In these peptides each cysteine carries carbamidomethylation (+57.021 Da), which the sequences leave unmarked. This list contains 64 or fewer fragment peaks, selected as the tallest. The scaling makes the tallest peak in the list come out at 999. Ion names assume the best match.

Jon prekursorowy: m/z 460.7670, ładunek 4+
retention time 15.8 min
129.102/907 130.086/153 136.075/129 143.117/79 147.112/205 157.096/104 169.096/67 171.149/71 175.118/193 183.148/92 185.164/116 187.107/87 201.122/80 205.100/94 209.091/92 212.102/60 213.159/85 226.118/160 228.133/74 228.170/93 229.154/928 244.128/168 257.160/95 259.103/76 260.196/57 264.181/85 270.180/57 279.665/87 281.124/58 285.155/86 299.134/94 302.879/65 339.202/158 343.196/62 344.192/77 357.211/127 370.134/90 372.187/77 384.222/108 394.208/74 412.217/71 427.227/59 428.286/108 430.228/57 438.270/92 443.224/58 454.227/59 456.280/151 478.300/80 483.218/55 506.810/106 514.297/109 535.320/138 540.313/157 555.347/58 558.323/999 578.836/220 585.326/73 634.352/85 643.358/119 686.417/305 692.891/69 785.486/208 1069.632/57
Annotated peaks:
- y(1), 147.112
- y(2), 260.196
- y(6), 558.323
- y(6) 2+, 279.665
- y(7), 686.417
- y(8), 785.486
- y(10) 2+, 478.300
- y(11) 2+, 506.810
- y(12), 1069.632
- y(12) 2+, 535.320
- y(13) 2+, 578.836
- y(14) 2+, 643.358
- y(15) 2+, 692.891
- b(3), 357.211
- b(4), 456.280
- b(5), 555.347
- y(1)-H2O, 129.102
- y(1)-NH3, 130.086
- y(6)-H2O, 540.313
- y(14)-H2O 2+, 634.352
- b(3)-H2O, 339.202
- b(4)-H2O, 438.270
- a(2), 201.122
- a(4), 428.286
- int. LV-CO, 185.164
- int. PGG, 212.102
- int. LV, 213.159
- int. GGL, 228.133
- int. VK, 228.170
- int. SGGG, 259.103
- int. GLV, 270.180
- int. GGGL, 285.155
- int. PGGS, 299.134
- int. PGGSL, 412.217
Candidate sequences: {"EVKVVESGGGLVKPGGSLK": 0.75}
Measured neutral mass: 1839.039 Da

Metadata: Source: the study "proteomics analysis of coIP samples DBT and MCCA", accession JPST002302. Organism of origin: Mus musculus. Sample details: genotype: wild type; treatment: anti-MCCA antibody pull-down. Protease used: trypsin. Instrument: Q Exactive (fragmentation by HCD).